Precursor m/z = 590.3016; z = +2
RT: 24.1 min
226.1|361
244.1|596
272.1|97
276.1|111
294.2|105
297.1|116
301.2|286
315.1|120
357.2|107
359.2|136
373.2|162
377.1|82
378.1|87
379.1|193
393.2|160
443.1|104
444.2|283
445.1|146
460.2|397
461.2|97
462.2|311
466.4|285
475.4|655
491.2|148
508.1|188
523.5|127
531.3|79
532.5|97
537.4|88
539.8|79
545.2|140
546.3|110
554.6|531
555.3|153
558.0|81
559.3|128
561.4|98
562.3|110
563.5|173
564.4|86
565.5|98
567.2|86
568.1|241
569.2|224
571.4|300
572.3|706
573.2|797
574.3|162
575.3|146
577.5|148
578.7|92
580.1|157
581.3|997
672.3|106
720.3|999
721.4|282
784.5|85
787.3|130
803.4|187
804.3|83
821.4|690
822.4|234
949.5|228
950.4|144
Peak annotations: y2 = 294.2, y3 = 393.2, y6 = 720.3, y7 = 821.4, y8 = 949.5, y8^2 = 475.4, y9^2 = 539.8, b3 = 359.2, b4 = 460.2, b6 = 672.3, b7 = 787.3, y2-H2O = 276.1, y4-NH3 = 491.2, y7-H2O = 803.4, b4-NH3 = 443.1, p-H2O^2 = 581.3, b4 13C = 461.2, y6 13C = 721.4, y7 13C = 822.4, y8 13C = 950.4
Rank 1: TEKTPDDVFK, probability 99%
Modifications: none
Elemental formula: C52H82N12O19
Calculated mass: 1178.5819 Da
Intensity explained: 41%
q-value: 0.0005
Protein: Glutamine synthetase (glnA1, P9WN39)
Position in protein: 2-11
Protein's organism: Mycobacterium tuberculosis

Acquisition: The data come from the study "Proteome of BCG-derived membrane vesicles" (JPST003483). The biological material was derived from Mycobacterium tuberculosis variant bovis BCG. The proteomes of membrane vesicles (extracellular vesicles) from Mycobacterium bovis BCG were compared between two culture conditions: static culture in Sauton's medium, used for vaccine production, and planktonic culture in Mueller-Hinton II broth. Two samples came from each condition. Sample details: strain: BCG; material: membrane vesicles; extract: SDS-PAGE in-gel tryptic digest. Proteins were digested with trypsin. Spectrometer: LTQ Orbitrap Velos Pro. Low-resolution MS/MS; allow 0.5 m/z on fragment masses.